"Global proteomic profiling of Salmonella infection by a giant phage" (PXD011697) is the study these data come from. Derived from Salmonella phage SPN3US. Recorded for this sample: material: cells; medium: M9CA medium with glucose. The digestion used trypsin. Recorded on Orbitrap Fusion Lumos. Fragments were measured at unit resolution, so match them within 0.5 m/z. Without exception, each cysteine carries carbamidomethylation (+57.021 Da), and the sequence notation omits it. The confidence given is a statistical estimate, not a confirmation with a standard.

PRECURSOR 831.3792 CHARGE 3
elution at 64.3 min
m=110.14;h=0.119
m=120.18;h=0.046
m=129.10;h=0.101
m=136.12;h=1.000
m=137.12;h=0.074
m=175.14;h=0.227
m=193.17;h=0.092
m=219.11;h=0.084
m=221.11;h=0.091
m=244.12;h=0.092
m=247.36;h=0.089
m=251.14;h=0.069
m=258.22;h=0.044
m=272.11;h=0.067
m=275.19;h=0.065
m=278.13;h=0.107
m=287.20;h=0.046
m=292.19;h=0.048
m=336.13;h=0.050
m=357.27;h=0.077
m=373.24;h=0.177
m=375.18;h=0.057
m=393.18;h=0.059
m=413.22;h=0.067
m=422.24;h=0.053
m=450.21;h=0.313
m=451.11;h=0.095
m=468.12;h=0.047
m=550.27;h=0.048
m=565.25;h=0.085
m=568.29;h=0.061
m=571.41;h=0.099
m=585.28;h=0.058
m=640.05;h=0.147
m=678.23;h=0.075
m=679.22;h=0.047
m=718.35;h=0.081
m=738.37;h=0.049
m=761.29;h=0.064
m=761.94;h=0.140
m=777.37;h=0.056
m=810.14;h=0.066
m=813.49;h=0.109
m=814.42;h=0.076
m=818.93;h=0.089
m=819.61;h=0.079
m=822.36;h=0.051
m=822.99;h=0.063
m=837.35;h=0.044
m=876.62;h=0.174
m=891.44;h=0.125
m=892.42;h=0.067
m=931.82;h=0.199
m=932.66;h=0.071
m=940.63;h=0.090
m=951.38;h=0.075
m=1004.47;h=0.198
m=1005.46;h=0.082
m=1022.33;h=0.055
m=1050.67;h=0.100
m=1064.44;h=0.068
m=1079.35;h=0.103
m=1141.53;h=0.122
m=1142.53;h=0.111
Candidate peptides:
1) GDYGGYQDDSGVHHLNVLDFQR	0.99
Modified residues: none | Molecular formula: C108H154N32O37 | Mass error: +0.2 ppm | Matched intensity: 56% | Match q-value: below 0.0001
Fragment ions:
- 110.14: immonium H
- 120.18: immonium F
- 136.12: immonium Y
- 175.14: y1
- 336.13: b3
- 375.18: b4-H2O
- 393.18: b4
- 450.21: y3 or b5
- 565.25: y4
- 571.41: y9²⁺
- 640.05: y10²⁺
- 678.23: y5
- 718.35: y12²⁺
- 761.29: y13²⁺
- 777.37: y6
- 818.93: y14²⁺
- 876.62: y15²⁺
- 891.44: y7
- 892.42: y7 M+1
- 940.63: y16²⁺
- 1004.47: y8
- 1005.46: y8 M+1
- 1050.67: y18²⁺
- 1079.35: y19²⁺
- 1141.53: y9
- 1142.53: y9 M+1